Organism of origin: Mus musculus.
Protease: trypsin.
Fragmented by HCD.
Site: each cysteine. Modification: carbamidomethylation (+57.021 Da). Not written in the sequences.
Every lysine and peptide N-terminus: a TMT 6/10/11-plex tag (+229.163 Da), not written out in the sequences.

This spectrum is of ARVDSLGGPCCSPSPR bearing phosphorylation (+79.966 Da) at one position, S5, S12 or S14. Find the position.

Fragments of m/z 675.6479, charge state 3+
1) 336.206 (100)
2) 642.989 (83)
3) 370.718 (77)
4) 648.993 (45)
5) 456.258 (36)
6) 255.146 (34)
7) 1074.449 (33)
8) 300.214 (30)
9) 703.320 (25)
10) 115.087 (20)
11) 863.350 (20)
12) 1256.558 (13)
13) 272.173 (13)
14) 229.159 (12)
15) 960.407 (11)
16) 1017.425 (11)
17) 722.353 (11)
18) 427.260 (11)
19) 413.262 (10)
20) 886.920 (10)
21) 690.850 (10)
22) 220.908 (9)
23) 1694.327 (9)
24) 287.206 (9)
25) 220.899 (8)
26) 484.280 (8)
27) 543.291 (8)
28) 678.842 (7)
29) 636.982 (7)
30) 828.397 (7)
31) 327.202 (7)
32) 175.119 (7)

What is seen for y6 at 703.320, y7 at 863.350 and y10 at 1074.449 fits S5 and does not fit S12. Modification at S5 explains y6 at 703.320, y7 at 863.350 and y10 at 1074.449; modification at S14 does not. Site assignment: S5 (ARVDS[Phospho]LGGPCCSPSPR).

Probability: 99%
Marked peaks: 175.12: y1, 272.17: y2, 456.26: y4, 543.29: y5, 703.32: y6, 863.35: y7, 960.41: y8, 1017.43: y9, 1074.45: y10, 229.16: b2 2+, 336.21: b4 2+, 255.15: y2-NH3, 1256.56: y12-H3PO4, 327.20: b4-H2O 2+, 370.72: b5-H3PO4 2+, 427.26: b6-H3PO4 2+, 484.28: b8-H3PO4 2+, 828.40: b14-H3PO4 2+, 642.99: precursor-H3PO4 3+